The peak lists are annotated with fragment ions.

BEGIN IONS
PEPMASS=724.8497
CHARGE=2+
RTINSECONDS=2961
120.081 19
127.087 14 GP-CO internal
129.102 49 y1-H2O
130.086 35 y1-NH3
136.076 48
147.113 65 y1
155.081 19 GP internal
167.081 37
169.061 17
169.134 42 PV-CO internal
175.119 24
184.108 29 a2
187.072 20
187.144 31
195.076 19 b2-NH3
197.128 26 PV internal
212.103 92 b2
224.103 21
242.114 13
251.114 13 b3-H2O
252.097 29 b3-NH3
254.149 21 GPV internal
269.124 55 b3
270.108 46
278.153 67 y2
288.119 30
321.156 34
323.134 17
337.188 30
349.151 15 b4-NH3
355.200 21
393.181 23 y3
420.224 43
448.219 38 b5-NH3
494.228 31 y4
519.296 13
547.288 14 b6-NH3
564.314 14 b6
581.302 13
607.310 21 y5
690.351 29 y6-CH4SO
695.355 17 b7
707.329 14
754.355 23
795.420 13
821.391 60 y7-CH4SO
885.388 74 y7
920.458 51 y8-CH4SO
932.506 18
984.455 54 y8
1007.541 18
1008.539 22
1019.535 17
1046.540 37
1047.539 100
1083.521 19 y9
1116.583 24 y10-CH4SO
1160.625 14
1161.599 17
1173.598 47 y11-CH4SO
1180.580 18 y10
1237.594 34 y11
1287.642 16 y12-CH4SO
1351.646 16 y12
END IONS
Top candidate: PNGPVVMM(ox)ITDMK (prob. 98%)
Elemental formula: C61H105N15O19S3
Calculated mass: 1447.6873 Da
Error: -1.7 ppm
Cleavages seen: 12 of 12
Neutral mass: 1447.685 Da
Specificity: one end was not made by the enzyme
Residues whose order the peaks leave open: none

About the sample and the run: Recorded for this sample: organism: Metallosphaera javensis; material: whole cells; treatment: none (host monoculture). For digestion, trypsin was used. Mass spectrometer Orbitrap Exploris 480, fragmentation HCD.